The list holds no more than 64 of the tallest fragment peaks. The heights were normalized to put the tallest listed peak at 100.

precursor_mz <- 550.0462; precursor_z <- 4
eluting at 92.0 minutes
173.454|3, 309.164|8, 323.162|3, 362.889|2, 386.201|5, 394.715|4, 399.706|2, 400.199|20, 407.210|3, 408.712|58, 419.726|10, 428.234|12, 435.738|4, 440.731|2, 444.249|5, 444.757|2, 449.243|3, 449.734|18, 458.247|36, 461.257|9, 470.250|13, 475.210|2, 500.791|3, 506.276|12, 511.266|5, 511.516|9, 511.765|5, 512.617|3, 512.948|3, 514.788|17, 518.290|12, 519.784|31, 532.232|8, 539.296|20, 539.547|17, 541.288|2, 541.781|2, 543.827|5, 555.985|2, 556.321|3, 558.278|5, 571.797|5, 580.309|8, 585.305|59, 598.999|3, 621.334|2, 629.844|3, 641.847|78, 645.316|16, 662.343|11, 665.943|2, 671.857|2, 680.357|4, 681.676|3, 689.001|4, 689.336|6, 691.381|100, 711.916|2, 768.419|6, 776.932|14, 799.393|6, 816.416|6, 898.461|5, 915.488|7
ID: C(+57.02)RSAGIK(+43.01)VIMVTGDHPITAK
Match confidence: 90%
Modifications: carbamidomethylation on C1 and carbamylation on K7
Elemental formula: C93H161N29O28S2
Theoretical neutral mass: 2196.1507 Da
Precursor error: +2.3 ppm
Matched intensity: 80%
Cleavages seen: 10 of 19
Order taken from the database: C1-A4, G13-D14, H15-K20
Fragment annotation: b6 2+ at 323.162; b7-H2O 2+ at 399.706; b7-NH3 2+ at 400.199; b7 2+ at 408.712; y8 2+ at 419.726; y12 3+ at 428.234; b8-H2O 2+ at 449.243; b8-NH3 2+ at 449.734; b8 2+ at 458.247; y13 3+ at 461.257; y9 2+ at 470.250; b4 at 475.210; b9-NH3 2+ at 506.276; b14 3+ at 511.266; b9 2+ at 514.788; y14 3+ at 518.290; y10 2+ at 519.784; b5 at 532.232; y15 3+ at 555.985; y15 3+ iso1 at 556.321; b10-NH3 2+ at 571.797; b10 2+ at 580.309; y11 2+ at 585.305; b11-NH3 2+ at 621.334; b11 2+ at 629.844; y12 2+ at 641.847; b6 at 645.316; b12-NH3 2+ at 671.857; y13 2+ at 691.381; y14-NH3 2+ at 768.419; y14 2+ at 776.932; b7-NH3 at 799.393; b7 at 816.416; b8-NH3 at 898.461; b8 at 915.488

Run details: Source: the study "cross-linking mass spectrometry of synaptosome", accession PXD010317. This one is from Mus musculus. Sample details: run type: fraction series; strain: C57BL/6; material: cerebellum; extract: synaptosome fraction; treatment: DSSO cross-linking; fraction: SCX fraction 19. Proteins were proteolysed with trypsin. Data were collected with CID fragmentation on LTQ Orbitrap Elite.